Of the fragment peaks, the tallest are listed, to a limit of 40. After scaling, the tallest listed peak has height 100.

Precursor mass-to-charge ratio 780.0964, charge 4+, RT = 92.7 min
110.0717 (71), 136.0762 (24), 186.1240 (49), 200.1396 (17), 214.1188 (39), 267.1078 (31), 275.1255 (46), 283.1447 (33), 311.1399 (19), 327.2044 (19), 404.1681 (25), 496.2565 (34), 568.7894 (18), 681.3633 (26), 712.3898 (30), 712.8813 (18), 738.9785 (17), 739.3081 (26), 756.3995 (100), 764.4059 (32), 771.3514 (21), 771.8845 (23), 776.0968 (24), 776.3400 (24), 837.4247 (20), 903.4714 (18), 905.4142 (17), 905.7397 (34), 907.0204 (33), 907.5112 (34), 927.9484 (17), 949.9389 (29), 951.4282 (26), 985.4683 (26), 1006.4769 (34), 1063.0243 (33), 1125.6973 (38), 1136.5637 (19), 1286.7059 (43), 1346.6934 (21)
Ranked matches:
1. (ac)-SHHWGYDSHNGPAHWHEHFPIANGER (weak)
Peaks accounted for: 756.3995 y7; 903.4714 y8; 927.9484 y16^2; 905.4142 y23^3; 267.1078 b2; 404.1681 b3; 738.9785 b18^3; 110.0717 imm. H; 136.0762 imm. Y; 739.3081 b18^3 M+1

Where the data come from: Recorded for this sample: organism: Gallus gallus; fraction: high-pH fraction 7. The protease used was trypsin. Acquired on Q Exactive with HCD.